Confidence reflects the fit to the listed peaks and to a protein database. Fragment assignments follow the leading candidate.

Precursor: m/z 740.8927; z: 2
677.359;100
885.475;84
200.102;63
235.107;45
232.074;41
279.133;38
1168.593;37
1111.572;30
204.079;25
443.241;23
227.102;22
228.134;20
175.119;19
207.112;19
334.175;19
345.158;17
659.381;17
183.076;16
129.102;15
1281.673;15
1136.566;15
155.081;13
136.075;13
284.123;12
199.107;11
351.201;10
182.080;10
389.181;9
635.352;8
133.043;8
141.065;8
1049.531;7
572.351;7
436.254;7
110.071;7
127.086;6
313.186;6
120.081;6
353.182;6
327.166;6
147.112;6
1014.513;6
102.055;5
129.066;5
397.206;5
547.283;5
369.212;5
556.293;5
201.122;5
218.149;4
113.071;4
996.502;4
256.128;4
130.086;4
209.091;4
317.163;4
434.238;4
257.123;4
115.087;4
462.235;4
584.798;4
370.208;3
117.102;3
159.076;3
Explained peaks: {"102.055": "immonium E", "175.119": "y1", "183.076": "b2-NH3", "200.102": "b2", "228.134": "int(GAV)", "284.123": "int(GPE)", "313.186": "b3", "353.182": "b4-NH3", "370.208": "b4", "397.206": "int(LGPE)", "434.238": "y9-H2O++", "443.241": "y9++", "547.283": "y11-H2O++", "556.293": "y11++", "572.351": "y6", "584.798": "y12++", "659.381": "y7", "885.475": "y9", "996.502": "y10-H2O", "1014.513": "y10", "1111.572": "y11", "1168.593": "y12", "1281.673": "y13"}
Best match: AQLGPEPESGGAVIR (prob. 99%)
Mods: none; Formula: C63H105N19O22; Theoretical neutral mass: 1479.7682 Da; Mass error: +1.8 ppm; Intensity explained: 42%; Bonds covered: 8 of 14; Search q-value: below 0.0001; From protein: UBX domain-containing protein (PHATRDRAFT_44360, B7FTU9); Precursor neutral mass: 1479.771 Da
Apparently also in the isolation window: C[Carbamidomethyl]AISGSGNVAQFAAK (2+), giving y1 147.112, y2 218.149, b2 232.074, b3 345.158, y4 436.254, y6 635.352, y11 1049.531, y12 1136.566

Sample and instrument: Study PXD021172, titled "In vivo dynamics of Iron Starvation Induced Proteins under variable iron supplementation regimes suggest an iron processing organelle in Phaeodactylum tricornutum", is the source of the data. The sample was obtained from Phaeodactylum tricornutum. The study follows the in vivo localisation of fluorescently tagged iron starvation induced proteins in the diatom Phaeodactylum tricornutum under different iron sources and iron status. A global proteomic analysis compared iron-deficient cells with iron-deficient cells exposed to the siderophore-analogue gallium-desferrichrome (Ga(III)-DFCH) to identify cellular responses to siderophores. Sample details: material: cells. Enzyme used for proteolysis: trypsin. MS/MS acquired on Q Exactive Plus.